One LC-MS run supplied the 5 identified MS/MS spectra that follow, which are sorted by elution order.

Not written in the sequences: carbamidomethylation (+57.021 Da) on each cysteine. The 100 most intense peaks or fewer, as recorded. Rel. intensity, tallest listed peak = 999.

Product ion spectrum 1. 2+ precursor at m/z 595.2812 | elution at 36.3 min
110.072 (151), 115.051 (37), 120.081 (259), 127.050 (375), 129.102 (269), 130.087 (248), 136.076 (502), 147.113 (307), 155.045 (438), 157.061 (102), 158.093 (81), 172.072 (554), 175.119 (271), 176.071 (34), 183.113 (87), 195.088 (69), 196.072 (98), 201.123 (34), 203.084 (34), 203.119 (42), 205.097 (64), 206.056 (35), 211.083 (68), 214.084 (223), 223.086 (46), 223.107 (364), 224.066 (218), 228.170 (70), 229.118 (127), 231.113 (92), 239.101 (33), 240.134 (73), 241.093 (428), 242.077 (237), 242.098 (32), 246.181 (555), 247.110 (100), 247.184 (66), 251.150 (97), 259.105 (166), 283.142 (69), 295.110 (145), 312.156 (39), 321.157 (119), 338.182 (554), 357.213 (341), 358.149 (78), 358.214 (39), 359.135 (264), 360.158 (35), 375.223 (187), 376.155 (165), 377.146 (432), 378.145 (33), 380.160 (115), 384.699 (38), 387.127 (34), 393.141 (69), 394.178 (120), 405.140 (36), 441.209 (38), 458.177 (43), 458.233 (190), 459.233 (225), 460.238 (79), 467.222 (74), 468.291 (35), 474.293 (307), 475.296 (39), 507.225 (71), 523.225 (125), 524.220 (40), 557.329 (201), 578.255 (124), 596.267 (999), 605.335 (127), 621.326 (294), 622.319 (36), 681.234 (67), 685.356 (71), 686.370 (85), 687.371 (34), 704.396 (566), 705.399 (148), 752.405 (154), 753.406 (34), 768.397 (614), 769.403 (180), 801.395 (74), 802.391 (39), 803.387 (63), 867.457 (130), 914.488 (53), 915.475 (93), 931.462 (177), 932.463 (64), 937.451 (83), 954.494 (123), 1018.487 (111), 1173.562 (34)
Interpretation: GNSYFM(ox)VEVK
P(correct): 99%
Could also be: none close
Formula: C53H80N12O17S; Error: -0.6 ppm; Explained intensity: 54%; Precursor neutral mass: 1188.548 Da; Order taken from the database: G1-N2
Fragment ions: 768.397 y6, 704.396 y6-CH4SO, 246.181 y2, 172.072 b2, 136.076 imm Y, 155.045 b2-NH3, 241.093 b3-H2O, 357.213 y3-H2O, 474.293 y4, 147.113 y1, 621.326 y5, 129.102 y1-H2O, 120.081 imm F, 130.087 y1-NH3, 242.077 b3-NH3, 557.329 y5-CH4SO, 375.223 y3, 769.403 y6 isotope, 931.462 y7, 259.105 b3, 376.155 internal M(ox)VE, 705.399 y6-CH4SO isotope, 295.110 internal FM(ox), 867.457 y7-CH4SO, 229.118 internal VE, 523.225 internal FM(ox)VE, 954.494 y8-CH4SO, 394.178 internal FM(ox)V, 1018.487 y8, 247.110 internal M(ox)V, 231.113 a3, 228.170 y2-H2O, 247.184 y2 isotope, 932.463 y7 isotope, 458.177 internal YFM(ox), 358.214 y3-H2O isotope, 475.296 y4 isotope, 384.699 y6++, 405.140 b4-NH3, 201.123 internal VE-CO, 242.098 b3-H2O isotope

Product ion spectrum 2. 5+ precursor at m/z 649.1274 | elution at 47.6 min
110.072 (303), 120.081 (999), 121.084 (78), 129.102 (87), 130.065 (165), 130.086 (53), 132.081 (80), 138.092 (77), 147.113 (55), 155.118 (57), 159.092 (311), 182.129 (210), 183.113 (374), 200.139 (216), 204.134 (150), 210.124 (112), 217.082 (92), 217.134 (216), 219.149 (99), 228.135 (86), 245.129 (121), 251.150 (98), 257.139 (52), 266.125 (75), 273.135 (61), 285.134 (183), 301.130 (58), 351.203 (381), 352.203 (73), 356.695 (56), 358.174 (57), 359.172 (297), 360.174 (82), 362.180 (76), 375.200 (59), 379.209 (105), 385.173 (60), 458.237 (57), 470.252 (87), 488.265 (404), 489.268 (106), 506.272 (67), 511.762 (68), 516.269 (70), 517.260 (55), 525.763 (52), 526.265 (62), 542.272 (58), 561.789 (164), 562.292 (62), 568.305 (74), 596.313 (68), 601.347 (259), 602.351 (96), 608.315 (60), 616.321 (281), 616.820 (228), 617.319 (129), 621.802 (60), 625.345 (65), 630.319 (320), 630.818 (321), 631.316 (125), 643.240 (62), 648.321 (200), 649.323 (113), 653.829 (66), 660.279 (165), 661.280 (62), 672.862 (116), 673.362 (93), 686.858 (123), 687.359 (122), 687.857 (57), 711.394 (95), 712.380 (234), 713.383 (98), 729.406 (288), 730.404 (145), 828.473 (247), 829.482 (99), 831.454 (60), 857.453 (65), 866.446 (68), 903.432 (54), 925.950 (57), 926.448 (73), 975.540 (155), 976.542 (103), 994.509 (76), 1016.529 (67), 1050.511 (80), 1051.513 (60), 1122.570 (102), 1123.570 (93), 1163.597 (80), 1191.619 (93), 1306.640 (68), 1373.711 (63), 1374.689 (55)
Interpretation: QVFGQTTIHQHIPFNWDSEFVQLHFGK as its M+1 isotope
P(correct): 90%
Could also be: none close
Formula: C152H214N40O40; Explained intensity: 72%; Precursor neutral mass: 3240.601 Da (M+1 peak); Order taken from the database: Q1-V2, G4-I12, P13-W16, S18-E19
Fragment ions: 120.081 imm F, 488.265 y4, 351.203 y3, 630.818 b11-NH3++, 630.319 b11-H2O++, 159.092 imm W, 110.072 imm H, 359.172 internal PFN, 729.406 y6, 601.347 y5, 828.473 y7, 712.380 y6-NH3, 200.139 a2, 217.134 internal PF-CO, 285.134 internal HF, 660.279 internal PFNWD, 561.789 b10-H2O++, 975.540 y8, 204.134 y2, 730.404 y6 isotope, 631.316 b11-NH3++ isotope, 686.858 b12-H2O++, 687.359 b12-H2O++ isotope, 245.129 internal PF, 210.124 b2-H2O, 489.268 y4 isotope, 379.209 internal IHQ, 976.542 y8 isotope, 1122.570 b10-H2O, 829.482 y7 isotope, 251.150 internal IH, 713.383 y6-NH3 isotope, 602.351 y5 isotope, 1123.570 b10-H2O isotope, 1191.619 y10, 217.082 internal SE, 129.102 y1-H2O, 470.252 y4-H2O, 228.135 b2, 360.174 internal PFN isotope, 121.084 imm F isotope, 994.509 b9-H2O, 266.125 internal HQ, 926.448 y15++ isotope, 352.203 y3 isotope, 516.269 internal IHQH, 1306.640 y11, 596.313 y10++, 653.829 y11++, 857.453 b8-H2O, 1373.711 b12-NH3, 562.292 b10-H2O++ isotope, 661.280 internal PFNWD isotope, 273.135 internal NW-CO, 375.200 b3, 542.272 b5-H2O, 301.130 internal NW, 687.857 b12-H2O++ 2nd isotope, 925.950 y15++, 358.174 b3-NH3, 356.695 y6-NH3++, 147.113 y1, 130.086 y1-NH3, 257.139 internal HF-CO

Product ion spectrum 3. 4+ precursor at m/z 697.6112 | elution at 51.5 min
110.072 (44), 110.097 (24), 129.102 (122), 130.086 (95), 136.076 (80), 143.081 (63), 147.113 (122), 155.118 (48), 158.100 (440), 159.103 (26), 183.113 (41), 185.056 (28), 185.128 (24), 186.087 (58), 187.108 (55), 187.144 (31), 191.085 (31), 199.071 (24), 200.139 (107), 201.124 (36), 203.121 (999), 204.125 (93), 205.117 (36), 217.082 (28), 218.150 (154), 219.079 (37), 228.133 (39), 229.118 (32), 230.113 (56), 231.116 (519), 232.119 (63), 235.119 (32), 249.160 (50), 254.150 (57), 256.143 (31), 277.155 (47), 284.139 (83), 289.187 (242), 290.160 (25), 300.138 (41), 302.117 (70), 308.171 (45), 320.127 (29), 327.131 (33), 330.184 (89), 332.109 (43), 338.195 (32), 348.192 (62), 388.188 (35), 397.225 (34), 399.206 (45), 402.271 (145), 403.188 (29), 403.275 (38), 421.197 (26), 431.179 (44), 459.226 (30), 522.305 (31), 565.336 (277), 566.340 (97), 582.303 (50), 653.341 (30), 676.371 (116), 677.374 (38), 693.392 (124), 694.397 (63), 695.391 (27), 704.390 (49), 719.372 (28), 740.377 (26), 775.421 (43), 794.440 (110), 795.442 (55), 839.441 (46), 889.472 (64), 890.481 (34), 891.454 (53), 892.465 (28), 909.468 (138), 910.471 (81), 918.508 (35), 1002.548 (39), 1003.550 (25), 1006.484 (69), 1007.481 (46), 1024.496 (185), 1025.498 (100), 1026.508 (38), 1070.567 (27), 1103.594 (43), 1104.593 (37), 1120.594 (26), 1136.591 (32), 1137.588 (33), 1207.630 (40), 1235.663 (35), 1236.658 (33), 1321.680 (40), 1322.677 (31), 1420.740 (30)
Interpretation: MVVSMTLGLHPWIANIDDTQYLAAK
P(correct): 99%
Could also be: none close
Formula: C126H199N31O36S2; Error: +0.8 ppm; Explained intensity: 76%; Precursor neutral mass: 2786.416 Da; Order taken from the database: M1-V2, S4-M5, T6-N15
Fragment ions: 203.121 a2, 231.116 b2, 565.336 y5, 289.187 y3, 1024.496 y9, 218.150 y2, 402.271 y4, 909.468 y8, 693.392 y6, 129.102 y1-H2O, 147.113 y1, 676.371 y6-NH3, 794.440 y7, 200.139 y2-H2O, 1025.498 y9 isotope, 566.340 y5 isotope, 130.086 y1-NH3, 204.125 a2 isotope, 330.184 b3, 284.139 internal PW, 910.471 y8 isotope, 136.076 imm Y, 302.117 internal SMT-H2O, 1006.484 y9-H2O, 143.081 internal AA, 694.397 y6 isotope, 232.119 b2 isotope, 348.192 internal YLA, 186.087 internal AN, 230.113 internal TQ, 187.108 internal VS, 795.442 y7 isotope, 891.454 y8-H2O, 582.303 internal PWIAN, 249.160 internal YL-CO, 277.155 internal YL, 1007.481 y9-H2O isotope, 399.206 b4-H2O, 308.171 internal GLH, 110.072 imm H, 332.109 internal DDT, 228.133 internal NI, 1026.508 y9 2nd isotope, 677.374 y6-NH3 isotope, 403.275 y4 isotope, 219.079 internal SM, 201.124 y2-NH3, 397.225 internal PWI, 1137.588 y10, 235.119 internal HP, 229.118 internal ID, 191.085 internal SM-CO, 256.143 internal PW-CO, 320.127 internal SMT, 892.465 y8-H2O isotope, 217.082 internal DT, 695.391 internal PWIANI, 1120.594 y20++, 421.197 internal HPW, 199.071 internal DT-H2O, 185.128 internal IA

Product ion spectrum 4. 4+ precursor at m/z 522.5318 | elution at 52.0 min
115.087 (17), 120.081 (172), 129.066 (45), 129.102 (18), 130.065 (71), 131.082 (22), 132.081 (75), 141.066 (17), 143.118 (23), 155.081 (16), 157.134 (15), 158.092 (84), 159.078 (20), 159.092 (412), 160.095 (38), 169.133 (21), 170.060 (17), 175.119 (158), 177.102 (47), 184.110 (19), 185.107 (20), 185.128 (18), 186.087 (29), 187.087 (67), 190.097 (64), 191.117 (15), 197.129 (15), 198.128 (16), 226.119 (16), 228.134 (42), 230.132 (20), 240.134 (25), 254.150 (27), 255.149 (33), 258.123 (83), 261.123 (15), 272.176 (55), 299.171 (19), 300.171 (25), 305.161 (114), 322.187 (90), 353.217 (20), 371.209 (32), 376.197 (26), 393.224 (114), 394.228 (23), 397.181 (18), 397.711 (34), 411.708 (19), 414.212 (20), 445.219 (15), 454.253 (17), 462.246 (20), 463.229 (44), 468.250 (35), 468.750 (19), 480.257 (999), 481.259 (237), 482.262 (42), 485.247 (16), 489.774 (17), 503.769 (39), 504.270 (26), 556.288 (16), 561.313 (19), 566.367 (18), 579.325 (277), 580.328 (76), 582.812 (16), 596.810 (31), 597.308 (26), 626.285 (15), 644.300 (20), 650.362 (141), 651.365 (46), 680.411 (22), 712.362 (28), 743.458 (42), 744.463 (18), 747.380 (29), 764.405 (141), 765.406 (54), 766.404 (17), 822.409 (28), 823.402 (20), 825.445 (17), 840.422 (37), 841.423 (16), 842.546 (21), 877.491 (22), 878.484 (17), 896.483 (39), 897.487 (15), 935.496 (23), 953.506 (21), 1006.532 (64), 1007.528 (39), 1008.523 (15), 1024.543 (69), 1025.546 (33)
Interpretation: GATDNKGPVLAWINAVSAFR
P(correct): 99%
Could also be: none close
Formula: C94H147N27O27; Error: +1.0 ppm; Explained intensity: 83%; Precursor neutral mass: 2086.098 Da; Order taken from the database: G1-A2, T3-G7, P8-V9
Fragment ions: 480.257 y4, 159.092 imm W, 579.325 y5, 481.259 y4 isotope, 120.081 imm F, 175.119 y1, 764.405 y7, 650.362 y6, 305.161 y2-NH3, 393.224 y3, 322.187 y2, 158.092 y1-NH3, 258.123 internal AW, 580.328 y5 isotope, 1024.543 b11, 1006.532 b11-H2O, 272.176 internal WI-CO, 765.406 y7 isotope, 651.365 y6 isotope, 129.066 b2, 463.229 y4-NH3, 482.262 y4 2nd isotope, 228.134 internal IN, 1007.528 b11-H2O isotope, 503.769 b11-H2O++, 160.095 imm W isotope, 840.422 b9, 468.250 b10-H2O++, 1025.546 b11 isotope, 371.209 internal LAW, 596.810 b12-H2O++, 186.087 internal NA, 747.380 y7-NH3, 822.409 b9-H2O, 254.150 internal GPV, 376.197 y3-NH3, 504.270 b11-H2O++ isotope, 597.308 b12-H2O++ isotope, 300.171 internal WI, 394.228 y3 isotope, 935.496 b10-H2O, 131.082 internal SA-CO, 680.411 internal PVLAWI, 877.491 y8, 169.133 internal PV-CO, 953.506 b10, 644.300 b7, 823.402 b9-NH3, 462.246 y4-H2O, 414.212 internal WIN, 159.078 internal SA, 468.750 b10-H2O++ isotope, 299.171 internal INA, 411.708 b9-H2O++, 561.313 y5-H2O, 185.128 internal LA, 766.404 y7 2nd isotope, 141.066 internal SA-H2O, 485.247 internal AWIN, 841.423 b9 isotope, 155.081 internal GP, 1008.523 b11-H2O 2nd isotope, 157.134 internal LA-CO, 626.285 b7-H2O, 197.129 internal PV

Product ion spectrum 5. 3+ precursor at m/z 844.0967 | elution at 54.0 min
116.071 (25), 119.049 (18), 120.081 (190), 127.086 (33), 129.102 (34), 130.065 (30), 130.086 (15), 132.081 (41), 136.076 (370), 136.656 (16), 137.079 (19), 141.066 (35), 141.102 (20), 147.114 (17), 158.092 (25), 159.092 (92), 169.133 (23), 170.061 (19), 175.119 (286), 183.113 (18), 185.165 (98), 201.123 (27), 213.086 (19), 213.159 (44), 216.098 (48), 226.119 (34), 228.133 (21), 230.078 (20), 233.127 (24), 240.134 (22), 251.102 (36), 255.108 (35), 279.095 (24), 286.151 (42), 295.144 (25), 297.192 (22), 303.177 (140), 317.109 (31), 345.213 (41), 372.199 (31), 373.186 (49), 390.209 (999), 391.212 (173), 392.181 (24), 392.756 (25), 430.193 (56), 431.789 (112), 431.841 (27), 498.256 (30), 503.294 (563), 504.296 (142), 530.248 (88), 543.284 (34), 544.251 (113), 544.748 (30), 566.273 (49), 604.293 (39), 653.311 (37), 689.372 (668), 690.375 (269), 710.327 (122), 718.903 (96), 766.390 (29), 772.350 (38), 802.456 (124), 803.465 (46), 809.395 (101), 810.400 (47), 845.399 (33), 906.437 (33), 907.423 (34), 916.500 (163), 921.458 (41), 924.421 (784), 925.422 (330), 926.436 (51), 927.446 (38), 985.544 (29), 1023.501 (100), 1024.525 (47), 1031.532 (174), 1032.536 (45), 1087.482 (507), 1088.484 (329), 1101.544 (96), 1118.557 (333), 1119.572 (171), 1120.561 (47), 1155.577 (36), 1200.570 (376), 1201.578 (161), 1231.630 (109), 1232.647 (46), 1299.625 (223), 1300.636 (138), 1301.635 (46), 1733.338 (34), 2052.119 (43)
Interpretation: DRFFSGVDYIVISDNLWISQR
P(correct): 99%
Could also be: none close
Formula: C116H172N30O34; Error: +1.2 ppm; Explained intensity: 83%; Precursor neutral mass: 2529.268 Da; Order taken from the database: D1-F4
Fragment ions: 390.209 y3, 924.421 b8, 689.372 y5, 503.294 y4, 1087.482 b9, 1200.570 b10, 136.076 imm Y, 1118.557 y9, 925.422 b8 isotope, 1088.484 b9 isotope, 175.119 y1, 690.375 y5 isotope, 1299.625 b11, 120.081 imm F, 1031.532 y8, 391.212 y3 isotope, 916.500 y7, 1201.578 b10 isotope, 504.296 y4 isotope, 303.177 y2, 1300.636 b11 isotope, 802.456 y6, 710.327 b6, 544.251 b9++, 1231.630 y10, 809.395 b7, 185.165 internal IV-CO, 1101.544 y9-NH3, 159.092 imm W, 430.193 internal ISDN, 373.186 y3-NH3, 566.273 b4, 216.098 internal SQ, 810.400 b7 isotope, 1301.635 b11 2nd isotope, 803.465 y6 isotope, 1032.536 y8 isotope, 213.159 internal IV, 286.151 y2-NH3, 921.458 b16++, 653.311 b5, 255.108 b2-NH3, 372.199 y3-H2O, 317.109 internal SDN, 544.748 b9++ isotope, 201.123 internal IS, 295.144 internal FF, 158.092 y1-NH3, 392.181 internal DYI, 228.133 internal NL, 230.078 internal DN, 137.079 imm Y isotope, 183.113 internal IS-H2O

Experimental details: The sample material stems from Homo sapiens. Protein digestion was performed with trypsin. Fragmentation: HCD.